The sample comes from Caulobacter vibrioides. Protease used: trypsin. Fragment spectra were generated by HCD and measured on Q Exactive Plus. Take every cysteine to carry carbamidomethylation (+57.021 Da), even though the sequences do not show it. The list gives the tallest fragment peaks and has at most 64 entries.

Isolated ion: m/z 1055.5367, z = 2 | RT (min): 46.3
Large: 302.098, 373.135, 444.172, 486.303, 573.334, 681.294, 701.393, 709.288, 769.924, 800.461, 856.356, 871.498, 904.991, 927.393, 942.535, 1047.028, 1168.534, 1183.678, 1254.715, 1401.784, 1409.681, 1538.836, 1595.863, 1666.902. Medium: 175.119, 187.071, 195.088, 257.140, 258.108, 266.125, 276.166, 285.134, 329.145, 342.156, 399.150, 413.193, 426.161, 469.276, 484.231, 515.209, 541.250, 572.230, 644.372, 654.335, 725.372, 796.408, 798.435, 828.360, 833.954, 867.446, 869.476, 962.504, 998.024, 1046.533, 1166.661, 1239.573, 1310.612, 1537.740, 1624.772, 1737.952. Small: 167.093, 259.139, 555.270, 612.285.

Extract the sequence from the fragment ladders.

With m/z 1055.5367 and charge 2+, the precursor has a neutral mass of 2109.059 Da.

Beginning at water plus a proton (19.018), read the y ions from the C-terminus:
y1 175.119: +156.101 = R
y2 276.166: +101.047 = T
y4 486.303: +210.137 = tentatively L/I + P, order unknown
y5 573.334: +87.031 = S
y6 644.372: +71.038 = A
y7 701.393: +57.021 = G
y8 800.461: +99.068 = V
y9 871.498: +71.037 = A
y10 942.535: +71.037 = A
y12 1183.678: +241.143 = tentatively L/I + Q, order unknown
y13 1254.715: +71.037 = A
y14 1401.784: +147.069 = F
y15 1538.836: +137.052 = H
y16 1595.863: +57.027 = G
y17 1666.902: +71.039 = A
y18 1737.952: +71.050 = A
End of the y ladder to MH+: 372.11 = a gap, left open

Take a proton (1.007) as the start and read the b series from the N-terminus:
b(n) 187.071: +186.064 = tentatively W, or A + D, or E + G, order unknown
b(n) 302.098: +115.027 = D
b(n) 373.135: +71.037 = A
b(n) 444.172: +71.037 = A
b(n) 515.209: +71.037 = A
b(n) 572.230: +57.021 = G
b(n) 709.288: +137.058 = H
b(n) 856.356: +147.068 = F
b(n) 927.393: +71.037 = A
b(n) 1168.534: +241.141 = tentatively L/I + Q, order unknown
b(n) 1239.573: +71.039 = A
b(n) 1310.612: +71.039 = A
b(n) 1409.681: +99.069 = V
b(n) 1537.740: +128.059 = tentatively Q, or A + G, order unknown
b(n) 1624.772: +87.032 = S

That gives <gap 186.064>DAAAGHFA<gap 241.141>AAVGAS<gap 210.137>TR; these steps do not settle the rest.

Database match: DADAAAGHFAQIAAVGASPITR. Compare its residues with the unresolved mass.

The gap of 186.064 is DA, calculated 186.064.
The gap of 241.141 is QI, calculated 241.143.
The gap of 210.137 is PI, calculated 210.137.
Total: 2109.060 Da calculated, 2109.059 Da from the precursor.

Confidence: 0.99
Ions assigned: internal-GH-CO (167.093), y1 (175.119), b2 (187.071), internal-GH (195.088), internal-HF-CO (257.140), internal-ADA (258.108), y2-NH3 (259.139), internal-AGH (266.125), y2 (276.166), internal-HF (285.134), b3 (302.098), internal-ADAA (329.145), internal-GHF (342.156), b4 (373.135), internal-AGHF (413.193), b5-H2O (426.161), b5 (444.172), y4-NH3 (469.276), internal-HFAQ (484.231), y4 (486.303), b6 (515.209), b7 (572.230), y5 (573.334), y6 (644.372), a8 (681.294), y7 (701.393), b8 (709.288), y15++ (769.924), y16++ (798.435), y8 (800.461), a9 (828.360), y17++ (833.954), b9 (856.356), y18++ (869.476), y9 (871.498), y19++ (904.991), b10 (927.393), y10 (942.535), y20++ (962.504), y21++ (998.024), prec-H2O++ (1046.533), prec-NH3++ (1047.028), y12-NH3 (1166.661), b12 (1168.534), y12 (1183.678), b13 (1239.573), y13 (1254.715), b14 (1310.612), y14 (1401.784), b15 (1409.681), b17 (1537.740), y15 (1538.836), y16 (1595.863), b18 (1624.772), y17 (1666.902), y18 (1737.952)